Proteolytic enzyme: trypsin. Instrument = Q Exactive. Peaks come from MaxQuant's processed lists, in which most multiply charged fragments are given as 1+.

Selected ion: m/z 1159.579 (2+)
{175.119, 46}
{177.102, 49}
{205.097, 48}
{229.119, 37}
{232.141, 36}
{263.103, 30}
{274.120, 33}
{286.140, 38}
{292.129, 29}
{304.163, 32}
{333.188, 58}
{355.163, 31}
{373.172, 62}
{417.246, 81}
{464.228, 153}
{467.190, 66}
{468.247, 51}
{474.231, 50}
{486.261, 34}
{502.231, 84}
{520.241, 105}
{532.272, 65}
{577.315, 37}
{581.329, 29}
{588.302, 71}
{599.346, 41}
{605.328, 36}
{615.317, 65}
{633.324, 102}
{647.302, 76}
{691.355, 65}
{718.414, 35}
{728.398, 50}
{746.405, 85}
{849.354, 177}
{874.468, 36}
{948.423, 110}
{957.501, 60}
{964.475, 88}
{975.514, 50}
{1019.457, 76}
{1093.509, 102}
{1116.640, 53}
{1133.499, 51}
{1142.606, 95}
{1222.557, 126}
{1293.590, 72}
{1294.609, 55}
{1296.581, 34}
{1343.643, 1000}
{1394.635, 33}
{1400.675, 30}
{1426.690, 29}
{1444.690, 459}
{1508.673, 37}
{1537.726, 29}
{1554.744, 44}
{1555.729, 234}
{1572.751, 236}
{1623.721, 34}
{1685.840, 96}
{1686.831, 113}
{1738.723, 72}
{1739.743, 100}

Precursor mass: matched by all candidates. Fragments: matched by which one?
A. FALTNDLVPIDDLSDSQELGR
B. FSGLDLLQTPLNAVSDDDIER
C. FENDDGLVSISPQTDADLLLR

FSGLDLLQTPLNAVSDDDIER, labeled B. Tally of matched b and y ions: 4 for A, 19 for B and 1 for C.

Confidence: high
Peak assignments: 175.12: y1, 229.12: int LD, 274.12: b3-18, 286.14: int GLD, 292.13: b3, 304.16: y2, 373.17: int SGLD, 417.25: y3, 502.23: b5-18, 520.24: b5, 532.27: y4, 605.33: a6, 615.32: b6-18, 633.32: b6, 647.30: y5, 718.41: a7, 728.40: b7-18, 746.41: b7, 849.35: y7, 874.47: b8, 948.42: y8, 957.50: b9-18, 975.51: b9, 1019.46: y9, 1133.50: y10, 1343.64: y12, 1426.69: y13-18, 1444.69: y13, 1554.74: y14-18, 1555.73: y14-17, 1572.75: y14, 1685.84: y15, 1686.83: y15 M+1